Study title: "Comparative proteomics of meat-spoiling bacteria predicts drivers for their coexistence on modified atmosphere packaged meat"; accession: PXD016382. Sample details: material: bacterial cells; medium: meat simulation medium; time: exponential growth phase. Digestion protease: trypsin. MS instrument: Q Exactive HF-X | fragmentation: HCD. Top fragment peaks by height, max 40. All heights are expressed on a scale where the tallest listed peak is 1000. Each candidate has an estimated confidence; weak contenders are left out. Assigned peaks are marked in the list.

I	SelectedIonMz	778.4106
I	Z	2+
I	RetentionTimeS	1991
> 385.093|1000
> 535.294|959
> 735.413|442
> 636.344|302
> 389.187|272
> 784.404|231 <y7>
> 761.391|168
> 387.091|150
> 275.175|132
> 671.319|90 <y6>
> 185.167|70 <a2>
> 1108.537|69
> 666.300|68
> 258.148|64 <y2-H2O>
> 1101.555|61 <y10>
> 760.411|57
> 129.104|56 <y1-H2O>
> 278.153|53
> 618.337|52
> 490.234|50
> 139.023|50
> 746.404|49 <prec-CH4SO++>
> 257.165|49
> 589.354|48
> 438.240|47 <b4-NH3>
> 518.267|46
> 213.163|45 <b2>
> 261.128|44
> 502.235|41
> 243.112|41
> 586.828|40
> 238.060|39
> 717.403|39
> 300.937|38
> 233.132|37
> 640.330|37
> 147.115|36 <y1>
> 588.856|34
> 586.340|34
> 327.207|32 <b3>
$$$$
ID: LVNQGM[Oxidation]ILGSNHEK
Estimated probability: 90%
PTMs: oxidation on M6; Chemical formula: C65H110N20O22S; Calculated mass: 1554.7824 Da; Precursor error: +15.6 ppm; Explained intensity: 15%; Residues the ladder does not order: L1-V2, G5-I7, G9-E13